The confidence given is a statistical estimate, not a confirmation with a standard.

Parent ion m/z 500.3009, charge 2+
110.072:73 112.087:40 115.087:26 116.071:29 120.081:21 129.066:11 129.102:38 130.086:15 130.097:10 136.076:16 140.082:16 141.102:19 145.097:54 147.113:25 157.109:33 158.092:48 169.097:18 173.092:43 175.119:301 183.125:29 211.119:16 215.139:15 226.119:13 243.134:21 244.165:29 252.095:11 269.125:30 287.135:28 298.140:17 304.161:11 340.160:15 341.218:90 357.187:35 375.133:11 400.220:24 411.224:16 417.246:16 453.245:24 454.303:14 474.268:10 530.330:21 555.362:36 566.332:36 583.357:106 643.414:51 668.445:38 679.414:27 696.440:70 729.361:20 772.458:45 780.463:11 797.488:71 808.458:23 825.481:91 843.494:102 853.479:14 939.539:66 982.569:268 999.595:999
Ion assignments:
m/z 112.087: imm(R-NH3)
m/z 157.109: y1-H2O
m/z 158.092: y1-NH3
m/z 175.119: y1
m/z 211.119: b2-NH3
m/z 287.135: y2-NH3
m/z 304.161: y2
m/z 340.160: b3-NH3
m/z 357.187: b3
m/z 400.220: y3-NH3
m/z 417.246: y3
m/z 453.245: b4-NH3
m/z 530.330: y4
m/z 555.362: a5
m/z 566.332: b5-NH3
m/z 583.357: b5
m/z 643.414: y5
m/z 668.445: a6
m/z 679.414: b6-NH3
m/z 696.440: b6
m/z 772.458: y6
m/z 797.488: a7
m/z 808.458: b7-NH3
m/z 825.481: b7
m/z 843.494: y7
m/z 999.595: precursor
Peptide call: RAELILER (fairly confident, 85%); or RAELLLER (doubtful, 15%)
PTMs: none | Formula: C43H78N14O13 | Monoisotopic mass: 998.5873 Da | Mass error: -0.0 ppm | Matched intensity: 68%

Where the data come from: Species listed for the study: Spodoptera frugiperda and Trichoplusia ni. Experimental condition: strain: Sf21; material: cells; extract: tryptic peptides, high pH reversed-phase prefractionated; method: MaxQuant Andromeda peak list, HCD FTMS. Proteins were cut into peptides with trypsin. These are deconvoluted peaks, so an ion of higher charge, the precursor included, can appear at its 1+ m/z.